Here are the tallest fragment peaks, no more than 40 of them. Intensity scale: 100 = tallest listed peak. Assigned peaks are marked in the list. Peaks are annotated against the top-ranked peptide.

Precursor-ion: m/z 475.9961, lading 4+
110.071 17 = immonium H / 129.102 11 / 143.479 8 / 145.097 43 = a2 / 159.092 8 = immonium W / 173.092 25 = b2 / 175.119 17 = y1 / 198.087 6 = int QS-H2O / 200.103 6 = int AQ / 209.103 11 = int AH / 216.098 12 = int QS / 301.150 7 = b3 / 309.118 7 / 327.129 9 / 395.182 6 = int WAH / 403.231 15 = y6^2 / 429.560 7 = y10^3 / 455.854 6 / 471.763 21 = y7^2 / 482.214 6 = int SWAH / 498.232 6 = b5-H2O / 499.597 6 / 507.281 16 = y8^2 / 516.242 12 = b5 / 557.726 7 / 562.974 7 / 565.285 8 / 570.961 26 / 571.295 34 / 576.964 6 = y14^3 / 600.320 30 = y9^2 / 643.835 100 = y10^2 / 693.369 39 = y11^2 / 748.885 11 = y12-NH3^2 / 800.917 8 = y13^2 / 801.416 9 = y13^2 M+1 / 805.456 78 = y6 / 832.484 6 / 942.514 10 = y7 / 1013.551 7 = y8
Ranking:
- TAQSQVSWAHPEYIKR	almost certain, 99%
Precursor mass error: -2.0 ppm
Bonds covered: 9 of 15
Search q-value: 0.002
Source protein: Zinc finger protein sdc-3 (sdc-3, P34706)
Position in protein: 1965-1980
Measured neutral mass: 1899.955 Da
Cleavage: one end was not made by the enzyme
Residues the ladder does not order: T1-A2, S4-Q5, P11-K15

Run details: Sample species: Caenorhabditis elegans. Sample conditions: treatment: BS3 cross-linking; dose: 0.5 mM BS3; extract: in-gel trypsin digest of cross-linked bands. Protease used: trypsin. The mass spectrometer was Orbitrap Ascend.